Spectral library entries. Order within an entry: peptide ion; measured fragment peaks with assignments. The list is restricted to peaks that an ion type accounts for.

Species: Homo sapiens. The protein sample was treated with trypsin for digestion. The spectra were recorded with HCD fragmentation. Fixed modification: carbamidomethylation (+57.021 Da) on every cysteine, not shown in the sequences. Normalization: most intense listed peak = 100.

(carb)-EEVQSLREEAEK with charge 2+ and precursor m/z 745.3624
1188.626 13 <y10>
1143.529 10 <b9>
1089.556 41 <y9>
1072.532 17 <y9-NH3>
1071.545 10 <y9-H2O>
961.501 35 <y8>
874.466 9 <y7>
761.381 9 <y6>
743.371 6 <y6-H2O>
401.168 13 <b3>
347.193 13 <y3>
302.099 56 <b2>
276.156 13 <y2>
259.093 16 <int(EE)>
258.145 23 <y2-H2O>
241.082 6 <int(EE-H2O)>
231.098 6 <int(EE-CO)>
228.135 6 <int(VQ)>
201.124 8 <int(SL)>
173.056 100 <b1>
147.113 43 <y1>
145.061 27 <a1>
130.087 32 <y1-NH3>
129.103 30 <y1-H2O>
102.055 34 <Imm-E>
Match probability: 0.99